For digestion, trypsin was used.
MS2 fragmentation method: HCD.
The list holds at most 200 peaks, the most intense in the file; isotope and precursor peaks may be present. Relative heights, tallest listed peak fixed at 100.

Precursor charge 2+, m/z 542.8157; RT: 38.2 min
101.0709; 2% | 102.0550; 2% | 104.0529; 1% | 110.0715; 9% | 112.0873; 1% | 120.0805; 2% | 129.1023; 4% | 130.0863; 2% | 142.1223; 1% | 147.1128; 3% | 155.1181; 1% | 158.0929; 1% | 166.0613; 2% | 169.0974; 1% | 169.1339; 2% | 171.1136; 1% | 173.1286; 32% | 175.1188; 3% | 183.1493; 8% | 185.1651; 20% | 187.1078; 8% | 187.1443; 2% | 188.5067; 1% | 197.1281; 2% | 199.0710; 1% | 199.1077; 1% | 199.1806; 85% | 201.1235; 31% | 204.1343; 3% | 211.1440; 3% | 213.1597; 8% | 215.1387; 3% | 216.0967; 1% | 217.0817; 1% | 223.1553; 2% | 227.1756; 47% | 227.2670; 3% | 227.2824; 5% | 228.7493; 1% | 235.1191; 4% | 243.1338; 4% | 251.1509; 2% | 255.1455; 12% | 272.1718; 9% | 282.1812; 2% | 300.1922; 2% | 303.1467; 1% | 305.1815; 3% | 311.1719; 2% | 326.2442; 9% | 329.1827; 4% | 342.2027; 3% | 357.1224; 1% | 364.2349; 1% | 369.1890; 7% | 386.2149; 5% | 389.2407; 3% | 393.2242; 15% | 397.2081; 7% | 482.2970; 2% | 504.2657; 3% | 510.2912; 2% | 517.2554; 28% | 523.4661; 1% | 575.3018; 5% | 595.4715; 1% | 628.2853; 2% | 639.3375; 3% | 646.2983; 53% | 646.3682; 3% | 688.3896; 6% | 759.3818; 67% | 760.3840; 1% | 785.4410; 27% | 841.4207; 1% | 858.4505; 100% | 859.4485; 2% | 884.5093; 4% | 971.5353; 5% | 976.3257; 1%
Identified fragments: y1 at 175.1188; y2 at 272.1718; y3 at 386.2149; y4 at 517.2554; y5 at 646.2983; y6 at 759.3818; y7 at 858.4505; y8 at 971.5353; b2 at 227.1756; b3 at 326.2442; y1-NH3 at 158.0929; y2-NH3 at 255.1455; y3-NH3 at 369.1890; y5-H2O at 628.2853; y7-NH3 at 841.4207; a2 at 199.1806; internal IV-CO at 185.1651; internal IV at 213.1597; internal IE-CO at 215.1387; internal IE at 243.1338; internal VIE at 342.2027; imm E at 102.0550; imm M at 104.0529; imm R-NH3 at 112.0873; y6 13C at 760.3840; y7 13C at 859.4485
Plausible peptides:
1. LIVIEMNPR (0.99)
Chemical formula: C48H85N13O13S
Monoisotopic mass: 1083.6111 Da
Precursor mass error: +5.3 ppm
Share of listed intensity explained: 66%
Bonds covered: 8 of 8
Order not shown by the fragments: none